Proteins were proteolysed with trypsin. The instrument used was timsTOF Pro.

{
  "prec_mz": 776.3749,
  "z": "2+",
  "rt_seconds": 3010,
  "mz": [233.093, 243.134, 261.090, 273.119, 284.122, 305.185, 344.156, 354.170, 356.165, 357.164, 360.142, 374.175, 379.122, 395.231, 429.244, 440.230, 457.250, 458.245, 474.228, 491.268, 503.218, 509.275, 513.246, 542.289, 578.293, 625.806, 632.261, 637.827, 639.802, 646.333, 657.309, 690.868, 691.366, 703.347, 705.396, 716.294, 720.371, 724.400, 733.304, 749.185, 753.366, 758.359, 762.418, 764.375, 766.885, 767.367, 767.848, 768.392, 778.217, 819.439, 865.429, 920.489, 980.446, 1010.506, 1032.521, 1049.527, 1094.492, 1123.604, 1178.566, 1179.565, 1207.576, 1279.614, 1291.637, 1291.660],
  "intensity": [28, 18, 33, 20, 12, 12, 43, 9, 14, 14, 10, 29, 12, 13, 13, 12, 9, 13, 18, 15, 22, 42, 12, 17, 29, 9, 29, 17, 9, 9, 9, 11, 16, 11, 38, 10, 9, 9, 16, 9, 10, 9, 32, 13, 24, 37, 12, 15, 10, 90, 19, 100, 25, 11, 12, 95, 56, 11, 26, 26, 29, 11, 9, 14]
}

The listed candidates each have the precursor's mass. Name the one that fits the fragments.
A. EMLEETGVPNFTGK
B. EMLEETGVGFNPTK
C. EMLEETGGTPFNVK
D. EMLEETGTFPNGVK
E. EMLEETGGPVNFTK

E; EMLEETGGPVNFTK. b and y ions matched: 13 for A, 12 for B, 13 for C, 12 for D and 15 for E.

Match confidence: very high, 99%
Peaks accounted for: y9 = 920.49, y10 = 1049.53, y8 = 819.44, y4 = 509.28, y6 = 705.40, parent-H2O(2+) = 767.37, b2 = 261.09, y7 = 762.42, b3 = 374.18, b5 = 632.26, a2 = 233.09, y11 = 1178.57, y11 isotope = 1179.57, b4 = 503.22, LE internal = 243.13, y12-NH3(2+) = 637.83, b6 = 733.30, y4-H2O = 491.27, y12 = 1291.66, b3-H2O = 356.17, y3 = 395.23, y13-NH3(2+) = 703.35, EET internal = 360.14, y12(2+) = 646.33